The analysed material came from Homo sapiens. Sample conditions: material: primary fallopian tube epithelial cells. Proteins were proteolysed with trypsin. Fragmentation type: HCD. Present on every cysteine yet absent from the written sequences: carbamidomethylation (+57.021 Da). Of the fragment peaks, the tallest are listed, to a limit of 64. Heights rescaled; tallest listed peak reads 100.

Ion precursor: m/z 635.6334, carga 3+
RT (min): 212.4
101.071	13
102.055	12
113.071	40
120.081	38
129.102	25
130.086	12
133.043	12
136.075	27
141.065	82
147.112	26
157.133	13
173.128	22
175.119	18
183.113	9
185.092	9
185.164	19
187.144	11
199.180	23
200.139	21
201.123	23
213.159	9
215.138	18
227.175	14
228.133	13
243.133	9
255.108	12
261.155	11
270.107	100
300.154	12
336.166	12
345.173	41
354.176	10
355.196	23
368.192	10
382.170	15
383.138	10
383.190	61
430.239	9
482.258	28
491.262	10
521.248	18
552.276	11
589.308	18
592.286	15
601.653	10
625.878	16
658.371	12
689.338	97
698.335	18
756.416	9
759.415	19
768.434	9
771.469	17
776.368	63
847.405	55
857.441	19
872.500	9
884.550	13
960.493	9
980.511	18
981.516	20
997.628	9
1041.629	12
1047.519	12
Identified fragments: 175.119 (y1) | 521.248 (y4) | 592.286 (y5) | 689.338 (y6) | 345.173 (y6++) | 776.368 (y7) | 847.405 (y8) | 960.493 (y9) | 1047.519 (y10) | 141.065 (b1) | 270.107 (b2) | 383.190 (b3) | 482.258 (b4) | 698.335 (b6) | 336.166 (y6-H2O++) | 113.071 (a1) | 355.196 (a3) | 173.128 (int. SL-CO) | 183.113 (int. SL-H2O) | 185.092 (int. SP) | 185.164 (int. IV-CO) | 201.123 (int. SL) | 213.159 (int. IV) | 215.138 (int. EI-CO) | 243.133 (int. EI) | 102.055 (Imm-E) | 133.043 (Imm-C(cam))
Best hit: (+43.01)-PEIVDTCSLASPASVCR 99%
Modified residues: carbamylation on the N-terminus
Precursor mass error: +0.8 ppm
Bond coverage: 13 of 16
Protein match: Leukotriene A-4 hydrolase (LTA4H, P09960)
Location: 2-18
Residues whose order the peaks leave open: D5-T6, S14-C16